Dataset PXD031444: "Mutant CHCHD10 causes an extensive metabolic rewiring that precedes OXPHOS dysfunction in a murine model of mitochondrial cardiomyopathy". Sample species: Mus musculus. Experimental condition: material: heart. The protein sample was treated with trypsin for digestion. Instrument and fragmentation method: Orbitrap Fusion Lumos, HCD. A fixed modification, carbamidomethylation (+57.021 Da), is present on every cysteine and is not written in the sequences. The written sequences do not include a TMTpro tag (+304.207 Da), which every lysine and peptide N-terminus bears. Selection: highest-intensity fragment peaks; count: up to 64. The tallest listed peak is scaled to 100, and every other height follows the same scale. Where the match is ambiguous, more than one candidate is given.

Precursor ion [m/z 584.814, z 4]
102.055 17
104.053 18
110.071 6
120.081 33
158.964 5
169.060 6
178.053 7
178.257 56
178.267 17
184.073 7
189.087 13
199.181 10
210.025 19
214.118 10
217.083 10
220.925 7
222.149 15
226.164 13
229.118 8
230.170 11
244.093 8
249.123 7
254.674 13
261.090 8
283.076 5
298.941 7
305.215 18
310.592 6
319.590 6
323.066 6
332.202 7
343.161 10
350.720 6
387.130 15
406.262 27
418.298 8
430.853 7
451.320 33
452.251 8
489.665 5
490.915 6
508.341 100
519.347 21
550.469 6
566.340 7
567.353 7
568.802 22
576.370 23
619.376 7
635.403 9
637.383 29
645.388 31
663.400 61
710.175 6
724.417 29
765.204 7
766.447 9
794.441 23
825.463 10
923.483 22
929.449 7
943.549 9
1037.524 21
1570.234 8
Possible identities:
1. TIGSMENVEVFTSEGK: confident, 99%
Modified residues: only the fixed ones
Chemical formula: C89[13C]14H168N20[15N]4O34S
Intensity explained: 66%
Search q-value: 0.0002
Protein: Histone-lysine N-methyltransferase Smyd1 (Smyd1, P97443)
Measured neutral mass: 2335.227 Da
Peak annotations:
y2: 508.341
b4: 663.400
y1: 451.320
F immonium: 120.081
b4-H2O: 645.388
y3: 637.383
y4: 724.417
b1: 406.262
b5: 794.441
b3: 576.370
b6: 923.483
b7: 1037.524
b2: 519.347
M immonium: 104.053
tag ion: 305.215
E immonium: 102.055
int(TS): 189.087
y2²⁺: 254.674
y1²⁺: 226.164
int(ENV): 343.161
y5: 825.463
int(SE): 217.083
int(NV): 214.118
a4: 635.403
a5: 766.447
int(ME): 261.090
int(EN): 244.093
int(VE): 229.118
int(FT): 249.123
y3-H2O: 619.376